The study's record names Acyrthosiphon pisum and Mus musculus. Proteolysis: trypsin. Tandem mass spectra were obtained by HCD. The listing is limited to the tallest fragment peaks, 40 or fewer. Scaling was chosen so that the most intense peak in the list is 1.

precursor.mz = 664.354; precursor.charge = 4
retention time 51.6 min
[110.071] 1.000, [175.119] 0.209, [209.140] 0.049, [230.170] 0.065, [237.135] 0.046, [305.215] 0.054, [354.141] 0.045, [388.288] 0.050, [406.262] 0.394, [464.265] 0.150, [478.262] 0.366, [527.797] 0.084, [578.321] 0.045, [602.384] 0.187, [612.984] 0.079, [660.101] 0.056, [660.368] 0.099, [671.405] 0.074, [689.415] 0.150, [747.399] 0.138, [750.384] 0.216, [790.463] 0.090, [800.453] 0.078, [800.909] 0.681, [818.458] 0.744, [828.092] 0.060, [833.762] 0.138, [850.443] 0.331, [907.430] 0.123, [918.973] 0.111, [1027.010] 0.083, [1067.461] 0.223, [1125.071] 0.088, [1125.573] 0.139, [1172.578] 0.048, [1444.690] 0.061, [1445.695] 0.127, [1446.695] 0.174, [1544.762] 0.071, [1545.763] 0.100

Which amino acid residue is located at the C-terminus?
Arginine [R].

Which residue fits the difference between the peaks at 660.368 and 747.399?
The spacing comes out at 87.031. That corresponds to serine (S), residue mass 87.032.

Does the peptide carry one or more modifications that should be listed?
Yes. Reportable: a TMTpro tag on the N-terminus, a TMTpro tag on K9, carbamidomethylation on C10 and carbamidomethylation on C11.

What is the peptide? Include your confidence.
(tmtpro)-TPVSEHVTK(tmtpro)C(cam)C(cam)SGSLVER (prob. 99%)

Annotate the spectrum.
{"immonium H": 110.071, "b5": 818.458, "y11++": 800.909, "b1": 406.262, "b6++": 478.262, "y12++": 850.443, "y9": 1067.461, "y10++": 750.384, "y1": 175.119, "b3": 602.384, "b4": 689.415, "y17++ 13C": 1125.573, "y7": 747.399, "y8": 907.430, "y13++": 918.973, "y6": 660.368, "a5": 790.463, "y17++": 1125.071, "b7++": 527.797, "y15++": 1027.010, "y13+++": 612.984, "b5-H2O": 800.453, "b4-H2O": 671.405, "precursor-NH3++++": 660.101, "intact tag": 305.215, "int HV-CO": 209.140, "int HV": 237.135, "int SEH": 354.141, "b8++": 578.321}

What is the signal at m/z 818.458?
Assignment for m/z 818.458: b5, i.e. the first 5 residues (TPVSE), charge 1+.

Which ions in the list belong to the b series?
b1, b3, b4, b5, b6, b7 and b8.

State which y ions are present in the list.
y1, y6, y7, y8, y9, y10, y11, y12, y13, y15 and y17.

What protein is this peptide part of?
Albumin (Alb, P07724, Mus musculus), residues 491 to 508.